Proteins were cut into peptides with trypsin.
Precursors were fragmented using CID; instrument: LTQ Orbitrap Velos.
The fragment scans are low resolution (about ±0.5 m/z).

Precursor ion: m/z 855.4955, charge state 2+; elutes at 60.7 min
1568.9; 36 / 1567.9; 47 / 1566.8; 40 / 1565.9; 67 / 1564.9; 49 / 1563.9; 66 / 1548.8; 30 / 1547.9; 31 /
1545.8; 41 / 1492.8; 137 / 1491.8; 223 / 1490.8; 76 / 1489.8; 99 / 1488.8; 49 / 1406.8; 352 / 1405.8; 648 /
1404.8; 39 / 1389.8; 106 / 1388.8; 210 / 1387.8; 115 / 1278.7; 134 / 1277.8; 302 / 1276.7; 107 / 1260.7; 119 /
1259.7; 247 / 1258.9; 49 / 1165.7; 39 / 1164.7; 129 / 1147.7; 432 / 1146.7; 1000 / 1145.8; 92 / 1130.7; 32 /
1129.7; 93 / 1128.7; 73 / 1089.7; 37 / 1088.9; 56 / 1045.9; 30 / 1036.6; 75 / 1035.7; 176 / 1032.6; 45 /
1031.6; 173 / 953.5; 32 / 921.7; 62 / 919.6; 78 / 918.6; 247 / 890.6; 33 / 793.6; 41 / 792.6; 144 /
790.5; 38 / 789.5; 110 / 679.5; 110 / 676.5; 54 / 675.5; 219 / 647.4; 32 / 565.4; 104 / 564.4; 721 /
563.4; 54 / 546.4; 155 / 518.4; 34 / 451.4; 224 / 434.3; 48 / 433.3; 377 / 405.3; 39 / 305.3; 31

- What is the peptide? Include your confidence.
  [iTRAQ8plex]-QLENELDLK[iTRAQ8plex] (near certain)

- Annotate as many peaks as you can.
  405.3 (a1) | 433.3 (b1) | 451.4 (y1) | 546.4 (b2) | 564.4 (y2) | 565.4 (y2 iso1) | 647.4 (a3) | 675.5 (b3) | 676.5 (b3 iso1) | 679.5 (y3) | 789.5 (b4) | 790.5 (b4 iso1) | 792.6 (y4) | 793.6 (y4 iso1) | 890.6 (a5) | 918.6 (b5) | 919.6 (b5 iso1) | 921.7 (y5) | 1031.6 (b6) | 1032.6 (b6 iso1) | 1035.7 (y6) | 1036.6 (y6 iso1) | 1128.7 (b7-H2O) | 1129.7 (b7-NH3) | 1130.7 (b7-NH3 iso1) | 1146.7 (b7) | 1147.7 (b7 iso1) | 1164.7 (y7) | 1165.7 (y7 iso1) | 1259.7 (b8) | 1260.7 (b8 iso1) | 1277.8 (y8) | 1278.7 (y8 iso1)

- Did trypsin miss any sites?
  No site was missed.

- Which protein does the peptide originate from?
  Golgi SNAP receptor complex member 1 (Gosr1, Q62931, Rattus norvegicus), residues 18 to 26.

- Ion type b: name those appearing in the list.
  b1, b2, b3, b4, b5, b6, b7 and b8.

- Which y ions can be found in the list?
  y1, y2, y3, y4, y5, y6, y7 and y8.